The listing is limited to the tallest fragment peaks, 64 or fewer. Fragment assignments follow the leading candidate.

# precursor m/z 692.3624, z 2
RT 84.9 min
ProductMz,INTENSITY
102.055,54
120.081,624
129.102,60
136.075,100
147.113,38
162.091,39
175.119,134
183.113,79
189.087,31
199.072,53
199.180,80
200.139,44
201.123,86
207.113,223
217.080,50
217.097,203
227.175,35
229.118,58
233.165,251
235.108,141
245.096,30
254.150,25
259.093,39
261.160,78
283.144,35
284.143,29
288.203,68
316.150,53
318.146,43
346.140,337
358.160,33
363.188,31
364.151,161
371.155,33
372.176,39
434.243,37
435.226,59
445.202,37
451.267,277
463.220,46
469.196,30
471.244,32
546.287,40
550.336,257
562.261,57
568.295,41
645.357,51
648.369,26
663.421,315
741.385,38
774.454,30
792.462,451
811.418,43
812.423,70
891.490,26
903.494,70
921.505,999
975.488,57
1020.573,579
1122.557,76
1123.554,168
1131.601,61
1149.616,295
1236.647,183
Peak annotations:
imm. E	102.055
imm. F	120.081
imm. Y	136.075
y1	175.119
internal SE-CO	189.087
internal SE-H2O	199.072
internal EV-CO	201.123
a2	207.113
internal SE	217.080
b2-H2O	217.097
internal EV	229.118
b2	235.108
internal EE	259.093
y2	288.203
internal SEV	316.150
b3-H2O	346.140
internal EVE	358.160
b3	364.151
internal EEL	372.176
y3-NH3	434.243
a4	435.226
y3	451.267
b4	463.220
internal VEEL	471.244
y4	550.336
y5	663.421
y6-H2O	774.454
y6	792.462
y7-H2O	903.494
y7	921.505
y8	1020.573
y9-H2O	1131.601
y9	1149.616
y10	1236.647
Potential peptides:
* FSEVEELVYLR (confidence 99%)
Modifications: none; Calculated monoisotopic mass: 1382.7082 Da; Matched intensity: 79%; Bond coverage: 10 of 10; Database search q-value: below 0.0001

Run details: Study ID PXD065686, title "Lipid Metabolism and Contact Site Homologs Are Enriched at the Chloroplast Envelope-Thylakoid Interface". Species sampled: Lathyrus oleraceus. The study asks how lipids move from the chloroplast envelope to the thylakoid membrane, testing for direct membrane contacts. Pea chloroplast membranes were split into inner envelope and thylakoid fractions and then separated on continuous sucrose gradients. Serial gradient fractions were profiled by proteomics to find proteins enriched in an intermediate-density membrane population. Pea chloroplasts were lysed, and membranes were separated on discontinuous then continuous sucrose gradients. Fractions were TCA-precipitated, gel-loaded and digested in-gel with trypsin. Peptides were run by nano-LC-MS/MS on a CSH C18 column with an Orbitrap Eclipse and searched with Mascot. Recorded for this sample: material: chloroplast membrane fraction; extract: sucrose gradient membrane fraction, in-gel tryptic digest. Peptides were produced with trypsin as the protease. Instrument for these spectra: Orbitrap Eclipse.